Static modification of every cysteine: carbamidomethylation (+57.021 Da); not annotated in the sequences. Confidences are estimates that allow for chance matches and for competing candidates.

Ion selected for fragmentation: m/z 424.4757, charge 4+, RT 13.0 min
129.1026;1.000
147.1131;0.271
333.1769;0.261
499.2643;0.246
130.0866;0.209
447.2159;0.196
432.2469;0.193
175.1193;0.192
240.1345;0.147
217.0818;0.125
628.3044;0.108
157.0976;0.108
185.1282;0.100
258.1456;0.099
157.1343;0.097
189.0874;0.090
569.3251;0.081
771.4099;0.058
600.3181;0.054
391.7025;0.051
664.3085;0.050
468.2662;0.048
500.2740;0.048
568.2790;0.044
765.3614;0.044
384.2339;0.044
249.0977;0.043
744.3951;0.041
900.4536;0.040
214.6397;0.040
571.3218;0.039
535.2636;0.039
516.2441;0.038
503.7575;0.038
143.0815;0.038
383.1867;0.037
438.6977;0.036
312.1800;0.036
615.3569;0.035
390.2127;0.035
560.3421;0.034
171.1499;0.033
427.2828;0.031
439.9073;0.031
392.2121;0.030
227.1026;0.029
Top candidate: RINDEHQIEKVGEK
Probability: 99%
Competing matches: -
Modifications: none | Share of listed intensity explained: 61% | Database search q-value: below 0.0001 | Organism: Paracoccus denitrificans | Order not shown by the fragments: R1-N3, G12-E13
Interpreted peaks: 147.1131 [y1] | 333.1769 [y3] | 432.2469 [y4] | 560.3421 [y5] | 384.2339 [b3] | 499.2643 [b4] | 628.3044 [b5] | 765.3614 [b6] | 383.1867 [b6++] | 447.2159 [b7++] | 503.7575 [b8++] | 568.2790 [b9++] | 129.1026 [y1-H2O] | 130.0866 [y1-NH3] | 258.1456 [y2-H2O] | 438.6977 [b7-NH3++]

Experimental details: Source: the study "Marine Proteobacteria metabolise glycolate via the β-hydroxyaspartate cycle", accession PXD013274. Organism: Paracoccus denitrificans PD1222. Experimental condition: strain: PD1222; material: cells; time: mid-exponential phase; extract: SDS lysate, tryptic peptides (SP3). enzyme=trypsin. Spectra from Q Exactive.